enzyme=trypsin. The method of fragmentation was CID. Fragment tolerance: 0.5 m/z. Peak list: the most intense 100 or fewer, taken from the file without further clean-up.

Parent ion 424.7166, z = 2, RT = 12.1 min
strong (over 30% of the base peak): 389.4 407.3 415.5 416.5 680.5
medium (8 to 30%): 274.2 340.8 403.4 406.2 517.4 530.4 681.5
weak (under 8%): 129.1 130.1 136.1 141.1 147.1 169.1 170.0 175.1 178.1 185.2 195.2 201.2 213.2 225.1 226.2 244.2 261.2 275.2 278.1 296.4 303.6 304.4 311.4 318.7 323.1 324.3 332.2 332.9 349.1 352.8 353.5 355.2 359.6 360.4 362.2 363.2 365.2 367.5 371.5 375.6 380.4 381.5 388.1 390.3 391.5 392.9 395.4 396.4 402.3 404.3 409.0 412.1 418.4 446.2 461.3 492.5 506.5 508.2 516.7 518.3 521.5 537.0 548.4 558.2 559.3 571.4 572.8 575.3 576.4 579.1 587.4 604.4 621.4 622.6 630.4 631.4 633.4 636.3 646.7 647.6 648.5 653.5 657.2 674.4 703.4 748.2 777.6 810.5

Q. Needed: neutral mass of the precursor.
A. The expression (m/z − 1.00728) × 2 evaluates to 847.419 Da.

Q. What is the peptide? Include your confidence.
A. APYNEVR (confidence 0.99)

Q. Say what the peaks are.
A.
imm Y	136.1
a2	141.1
b2	169.1
y1	175.1
y2	274.2
b3	332.2
y5(2+)	340.8
y6(2+)	389.4
y3	403.4
y3+i	404.3
parent-H2O(2+)	415.5
b4	446.2
y4	517.4
y4+i	518.3
b5-NH3	558.2
b5	575.3
b5+i	576.4
b6	674.4
y5	680.5
y5+i	681.5

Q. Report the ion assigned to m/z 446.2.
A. What appears at m/z 446.2 is b4, namely the first 4 residues (APYN), charge 1+.